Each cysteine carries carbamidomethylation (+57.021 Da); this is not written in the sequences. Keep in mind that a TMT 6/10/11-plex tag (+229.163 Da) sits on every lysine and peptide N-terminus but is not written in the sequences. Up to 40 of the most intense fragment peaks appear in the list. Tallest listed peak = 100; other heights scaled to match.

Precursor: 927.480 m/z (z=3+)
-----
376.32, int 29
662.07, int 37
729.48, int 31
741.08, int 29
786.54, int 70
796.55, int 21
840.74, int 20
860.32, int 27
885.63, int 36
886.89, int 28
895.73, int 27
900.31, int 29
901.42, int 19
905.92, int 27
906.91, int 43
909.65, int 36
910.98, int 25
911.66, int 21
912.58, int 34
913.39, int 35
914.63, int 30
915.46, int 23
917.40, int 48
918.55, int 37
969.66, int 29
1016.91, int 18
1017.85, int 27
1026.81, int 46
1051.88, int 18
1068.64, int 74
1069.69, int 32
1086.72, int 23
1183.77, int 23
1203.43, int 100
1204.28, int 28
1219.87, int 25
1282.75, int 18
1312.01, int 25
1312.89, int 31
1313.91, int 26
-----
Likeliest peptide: unknown

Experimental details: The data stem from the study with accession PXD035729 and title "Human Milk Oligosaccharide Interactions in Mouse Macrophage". The sample analysed here came from Mus musculus. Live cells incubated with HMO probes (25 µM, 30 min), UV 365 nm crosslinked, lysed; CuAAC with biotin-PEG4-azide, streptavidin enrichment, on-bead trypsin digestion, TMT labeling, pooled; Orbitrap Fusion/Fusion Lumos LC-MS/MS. Proteolysis was carried out with trypsin. Fragmentation method: CID. Low-resolution MS/MS; allow 0.5 m/z on fragment masses.